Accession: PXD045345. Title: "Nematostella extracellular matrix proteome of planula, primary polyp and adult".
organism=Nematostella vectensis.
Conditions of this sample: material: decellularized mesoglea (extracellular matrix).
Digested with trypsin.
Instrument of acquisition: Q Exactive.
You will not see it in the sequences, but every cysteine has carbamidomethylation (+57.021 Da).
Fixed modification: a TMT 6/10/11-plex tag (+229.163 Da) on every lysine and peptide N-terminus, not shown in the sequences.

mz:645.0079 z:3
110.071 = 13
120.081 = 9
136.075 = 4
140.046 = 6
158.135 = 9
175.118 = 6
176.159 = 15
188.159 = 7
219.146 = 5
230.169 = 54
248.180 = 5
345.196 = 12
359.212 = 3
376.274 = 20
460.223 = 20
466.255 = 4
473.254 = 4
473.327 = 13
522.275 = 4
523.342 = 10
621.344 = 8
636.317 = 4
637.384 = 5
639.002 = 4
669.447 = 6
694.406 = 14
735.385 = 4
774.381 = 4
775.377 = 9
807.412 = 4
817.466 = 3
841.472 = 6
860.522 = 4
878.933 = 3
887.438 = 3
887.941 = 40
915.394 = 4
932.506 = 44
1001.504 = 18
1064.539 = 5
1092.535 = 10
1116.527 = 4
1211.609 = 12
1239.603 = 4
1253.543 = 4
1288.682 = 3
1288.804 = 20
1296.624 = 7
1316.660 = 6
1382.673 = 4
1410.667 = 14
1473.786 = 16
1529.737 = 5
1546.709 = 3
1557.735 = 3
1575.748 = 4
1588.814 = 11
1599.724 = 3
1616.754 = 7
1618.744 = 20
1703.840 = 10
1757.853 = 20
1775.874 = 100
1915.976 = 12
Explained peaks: [(376.274, "y1 +K"), (523.342, "y2 +F"), (637.384, "y3 +N"), (694.406, "y4 +G"), (841.472, "y5 +F"), (1001.504, "y6 +C"), (1116.527, "y7 +D"), (1473.786, "y8 +K"), (1588.814, "y9 +D"), (345.196, "b1 +D"), (460.223, "b2 +D"), (932.506, "b4 +KD"), (1092.535, "b5 +C"), (1239.603, "b6 +F"), (1296.624, "b7 +G"), (1410.667, "b8 +N"), (1557.735, "b9 +F"), (1064.539, "a5"), (1211.609, "a6"), (1382.673, "a8"), (1529.737, "a9"), (639.002, "p-H2O^3"), (120.081, "Imm-F"), (230.169, "intact tag")]
Possible peptides: {"DDKDCFGNFK": 0.99}
Mods: only the fixed ones
Precursor mass error: -0.1 ppm
Share of listed intensity explained: 43%
From protein: WAP domain-containing protein (NEMVEDRAFT_v1g113727, A7SCV5)
Residues: 303-312
Protein's organism: Nematostella vectensis
Residues whose order the peaks leave open: none